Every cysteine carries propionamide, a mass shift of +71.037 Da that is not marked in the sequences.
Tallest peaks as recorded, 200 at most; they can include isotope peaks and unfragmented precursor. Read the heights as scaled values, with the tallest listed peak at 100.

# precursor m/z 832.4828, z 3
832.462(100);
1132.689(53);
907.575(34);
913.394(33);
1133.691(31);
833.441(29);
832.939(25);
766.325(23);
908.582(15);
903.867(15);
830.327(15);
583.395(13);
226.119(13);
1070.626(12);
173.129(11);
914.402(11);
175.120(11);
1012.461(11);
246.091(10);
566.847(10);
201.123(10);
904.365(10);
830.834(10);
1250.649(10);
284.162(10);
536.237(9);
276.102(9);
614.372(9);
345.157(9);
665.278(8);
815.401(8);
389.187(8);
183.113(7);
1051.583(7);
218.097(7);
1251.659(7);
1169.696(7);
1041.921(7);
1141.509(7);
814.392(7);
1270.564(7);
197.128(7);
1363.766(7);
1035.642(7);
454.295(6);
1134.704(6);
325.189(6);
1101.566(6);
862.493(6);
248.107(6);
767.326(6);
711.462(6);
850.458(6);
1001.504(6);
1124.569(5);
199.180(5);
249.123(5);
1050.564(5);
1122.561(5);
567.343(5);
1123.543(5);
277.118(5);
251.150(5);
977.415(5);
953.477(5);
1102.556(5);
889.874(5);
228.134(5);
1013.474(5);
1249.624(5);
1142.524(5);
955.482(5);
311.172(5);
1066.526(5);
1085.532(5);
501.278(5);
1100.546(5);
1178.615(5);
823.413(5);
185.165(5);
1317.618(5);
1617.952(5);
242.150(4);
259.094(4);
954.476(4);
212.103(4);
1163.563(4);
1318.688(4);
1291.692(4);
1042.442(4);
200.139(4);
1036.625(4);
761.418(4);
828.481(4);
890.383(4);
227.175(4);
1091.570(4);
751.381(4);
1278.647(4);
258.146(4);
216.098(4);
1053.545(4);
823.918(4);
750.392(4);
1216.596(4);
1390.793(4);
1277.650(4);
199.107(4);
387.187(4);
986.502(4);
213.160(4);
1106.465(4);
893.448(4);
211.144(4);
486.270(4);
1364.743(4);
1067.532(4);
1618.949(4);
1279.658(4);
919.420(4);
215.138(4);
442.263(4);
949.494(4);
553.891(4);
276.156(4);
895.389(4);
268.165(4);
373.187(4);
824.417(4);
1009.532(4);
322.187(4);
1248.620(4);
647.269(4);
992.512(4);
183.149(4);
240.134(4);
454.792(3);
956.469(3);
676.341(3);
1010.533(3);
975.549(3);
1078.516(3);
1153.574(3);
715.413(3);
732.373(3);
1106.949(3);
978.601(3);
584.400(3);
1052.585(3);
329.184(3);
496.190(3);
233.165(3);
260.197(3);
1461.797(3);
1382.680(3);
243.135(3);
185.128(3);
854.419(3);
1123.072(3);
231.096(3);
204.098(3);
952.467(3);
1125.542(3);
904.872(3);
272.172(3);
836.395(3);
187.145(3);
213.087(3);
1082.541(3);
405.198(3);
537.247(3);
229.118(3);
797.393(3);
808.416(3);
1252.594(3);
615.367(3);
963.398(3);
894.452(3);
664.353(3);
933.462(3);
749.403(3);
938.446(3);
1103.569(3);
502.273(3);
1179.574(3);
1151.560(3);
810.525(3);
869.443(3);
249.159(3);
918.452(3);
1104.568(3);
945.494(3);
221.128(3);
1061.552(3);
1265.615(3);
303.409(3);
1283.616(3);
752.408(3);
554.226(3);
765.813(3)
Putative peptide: TCLITFKPGAFIPGAPVQPVVLR (prob. 99%)
Mods: only the fixed ones
Precursor error: +5.3 ppm
Share of listed intensity explained: 21%
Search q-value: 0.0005
Taxon: Homo sapiens
Order not fixed by the main ion series: T1-C2, T5-F6, P8-I12, G14-A15, V17-Q18, P19-L22
Ions assigned:
y(1): 175.12
internal PGA: 226.12
a(2): 248.11
internal IPG: 268.17
b(2): 276.10
internal PVQ: 325.19
internal PGAF: 373.19
b(3): 389.19
y(8)^2+: 454.30
internal PGAFI: 486.27
b(4): 502.27
y(11)^2+: 566.85
y(11)^2+ isotope: 567.34
y(5): 583.40
y(5) isotope: 584.40
b(6)-H2O: 732.37
b(6): 750.39
y(7): 810.53
y(8): 907.58
y(8) isotope: 908.58
y(10): 1035.64
y(11): 1132.69
y(11) isotope: 1133.69
y(11) 2nd isotope: 1134.70
y(16): 1617.95
y(16) isotope: 1618.95

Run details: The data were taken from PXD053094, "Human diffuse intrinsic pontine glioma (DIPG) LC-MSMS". organism=Homo sapiens. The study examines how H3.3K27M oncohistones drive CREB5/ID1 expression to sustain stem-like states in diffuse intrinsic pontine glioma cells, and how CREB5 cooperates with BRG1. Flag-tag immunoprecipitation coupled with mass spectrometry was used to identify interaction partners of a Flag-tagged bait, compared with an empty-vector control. Recorded for this sample: material: anti-Flag immunoprecipitate from whole-cell lysate; extract: Flag affinity pull-down, SDS-PAGE gel bands. Proteins were proteolysed with trypsin. Fragmentation: HCD; instrument: Q Exactive HF.